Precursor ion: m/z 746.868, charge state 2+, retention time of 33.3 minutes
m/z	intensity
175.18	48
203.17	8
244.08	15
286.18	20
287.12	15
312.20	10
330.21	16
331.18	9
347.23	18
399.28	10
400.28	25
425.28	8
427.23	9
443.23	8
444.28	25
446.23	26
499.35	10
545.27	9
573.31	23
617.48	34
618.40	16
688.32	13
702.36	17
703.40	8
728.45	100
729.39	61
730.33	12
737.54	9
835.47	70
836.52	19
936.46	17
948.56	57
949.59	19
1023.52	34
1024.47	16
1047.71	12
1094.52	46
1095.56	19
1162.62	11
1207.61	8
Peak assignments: 347.23 [y3], 835.47 [y8], 948.56 [y9], 1047.71 [y10], 1162.62 [y11], 331.18 [b3], 545.27 [b5], 330.21 [y3-NH3], 446.23 [b4 or y4], 836.52 [y8+i], 949.59 [y9+i]
Best match: SENDVLGNSMVSIK (low, 60%); else SDQDVLGNSMVSIK (very low, 30%); else GDIIASTFDEPATR (very low, 5%)
Neutral mass: 1491.721 Da

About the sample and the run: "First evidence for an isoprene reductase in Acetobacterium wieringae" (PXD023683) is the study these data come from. The protease used was trypsin. Which instrument and fragmentation? Orbitrap Fusion Lumos and HCD. Fragment m/z values are accurate only to about 0.5.